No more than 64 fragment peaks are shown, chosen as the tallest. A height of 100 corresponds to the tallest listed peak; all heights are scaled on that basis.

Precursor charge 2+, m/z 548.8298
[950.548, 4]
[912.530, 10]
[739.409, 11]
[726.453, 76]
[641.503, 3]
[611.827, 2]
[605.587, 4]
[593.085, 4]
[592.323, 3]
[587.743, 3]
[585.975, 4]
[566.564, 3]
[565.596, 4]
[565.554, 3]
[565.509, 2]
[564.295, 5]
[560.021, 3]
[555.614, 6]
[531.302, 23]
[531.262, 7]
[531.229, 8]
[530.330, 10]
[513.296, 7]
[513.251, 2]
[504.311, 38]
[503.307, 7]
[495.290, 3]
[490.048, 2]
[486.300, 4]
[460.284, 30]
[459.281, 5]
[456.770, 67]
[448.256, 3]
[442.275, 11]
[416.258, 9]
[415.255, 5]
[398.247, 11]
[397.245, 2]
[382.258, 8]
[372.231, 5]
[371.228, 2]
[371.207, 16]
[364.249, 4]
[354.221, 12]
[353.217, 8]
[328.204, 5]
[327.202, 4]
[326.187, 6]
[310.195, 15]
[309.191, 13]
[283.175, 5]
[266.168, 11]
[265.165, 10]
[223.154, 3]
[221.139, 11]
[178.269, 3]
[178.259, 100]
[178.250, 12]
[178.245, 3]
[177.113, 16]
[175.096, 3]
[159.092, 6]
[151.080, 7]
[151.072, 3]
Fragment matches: 159.092 -> imm W, 371.207 -> b3, 371.228 -> y3-NH3, 448.256 -> y7-NH3++, 456.770 -> y7++, 726.453 -> y6, 912.530 -> y7, 950.548 -> b8
Assignment: ALWPQIIQK
Est. probability: 0.90
Next best: none close
Modified residues: none
Chemical formula: C53H85N13O12
Precursor mass error: +0.9 ppm
Intensity explained: 26%
Source protein: N-acetylneuraminate (7)9-O-acetyltransferase (CASD1, Q96PB1)
Residues: 533-541
Measured neutral mass: 1095.645 Da

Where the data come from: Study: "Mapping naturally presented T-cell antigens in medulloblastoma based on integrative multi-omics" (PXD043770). The sample was sourced from Homo sapiens. Which protease was used? None; the peptides were measured undigested. These are CID spectra acquired on Orbitrap Fusion Lumos.